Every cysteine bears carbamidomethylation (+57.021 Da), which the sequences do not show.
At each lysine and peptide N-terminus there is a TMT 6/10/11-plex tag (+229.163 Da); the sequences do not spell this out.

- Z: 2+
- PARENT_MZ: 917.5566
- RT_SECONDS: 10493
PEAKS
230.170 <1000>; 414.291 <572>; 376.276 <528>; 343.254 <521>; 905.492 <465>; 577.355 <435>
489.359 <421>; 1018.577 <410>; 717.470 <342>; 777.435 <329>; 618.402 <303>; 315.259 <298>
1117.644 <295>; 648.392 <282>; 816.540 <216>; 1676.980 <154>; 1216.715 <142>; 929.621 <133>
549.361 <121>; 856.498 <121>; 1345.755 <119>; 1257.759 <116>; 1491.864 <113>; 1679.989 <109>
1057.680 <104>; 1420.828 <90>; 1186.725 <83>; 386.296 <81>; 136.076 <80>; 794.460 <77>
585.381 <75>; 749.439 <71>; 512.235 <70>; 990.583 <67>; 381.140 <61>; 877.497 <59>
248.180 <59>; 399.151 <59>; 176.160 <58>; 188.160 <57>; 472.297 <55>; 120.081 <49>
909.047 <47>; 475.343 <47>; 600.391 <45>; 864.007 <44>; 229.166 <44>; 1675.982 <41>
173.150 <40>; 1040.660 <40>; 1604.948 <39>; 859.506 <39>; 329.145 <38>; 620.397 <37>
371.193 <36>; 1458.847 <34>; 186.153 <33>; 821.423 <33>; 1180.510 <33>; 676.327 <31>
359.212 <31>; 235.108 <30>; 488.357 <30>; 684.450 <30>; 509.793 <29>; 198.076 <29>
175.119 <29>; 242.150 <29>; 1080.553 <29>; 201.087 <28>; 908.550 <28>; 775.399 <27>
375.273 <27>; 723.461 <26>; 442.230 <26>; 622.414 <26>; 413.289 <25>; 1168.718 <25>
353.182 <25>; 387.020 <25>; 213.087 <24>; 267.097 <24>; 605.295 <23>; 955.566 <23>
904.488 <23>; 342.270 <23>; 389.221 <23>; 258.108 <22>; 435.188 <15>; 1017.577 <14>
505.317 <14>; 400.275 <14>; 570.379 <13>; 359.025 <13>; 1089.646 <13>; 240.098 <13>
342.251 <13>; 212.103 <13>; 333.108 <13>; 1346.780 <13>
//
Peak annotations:
y1: 376.276
y2: 489.359
y3: 618.402
y4: 717.470
y5: 816.540
y6: 929.621
y7: 1057.680
y8: 1186.725
y9: 1257.759
y10: 1420.828
y11: 1491.864
b1: 343.254
b2: 414.291
b3: 577.355
b4: 648.392
b5: 777.435
b6: 905.492
b7: 1018.577
b8: 1117.644
b9: 1216.715
b10: 1345.755
b11: 1458.847
y3-18: 600.391
y7-17: 1040.660
y8-18: 1168.718
a1: 315.259
a2: 386.296
a3: 549.361
a4: 620.397
a5: 749.439
a6: 877.497
a7: 990.583
a8: 1089.646
precursor-18^2: 908.550
precursor-17^2: 909.047
internal-AE: 201.087
internal-AY: 235.108
internal-EQ-18: 240.098
internal-QL: 242.150
internal-EQ: 258.108
internal-AEQ: 329.145
internal-EQL-18: 353.182
internal-EQL: 371.193
internal-AYAE: 435.188
internal-AEQL: 442.230
imm. Y: 136.076
whole tag: 230.170
Match: LAYAEQLVVELK
Assignment confidence: 99%
Not ruled out: -
Modified residues: only the fixed ones; Calculated mass: 1833.1017 Da; Mass error: -1.7 ppm; Share of listed intensity explained: 80%; Source protein: Golgin subfamily B member 1 (GOLGB1, Q14789); Organism: Homo sapiens; Neutral mass: 1833.099 Da

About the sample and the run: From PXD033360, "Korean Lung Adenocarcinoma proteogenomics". The sample was prepared from Homo sapiens. Conditions of this sample: material: lung tissue; clinical group: never-smoker lung adenocarcinoma without EGFR or ALK alteration; extract: tryptic peptides, high-pH reversed-phase fraction, global proteome; fraction: 10. Digest: trypsin. Instrument = Q Exactive; fragmentation = HCD.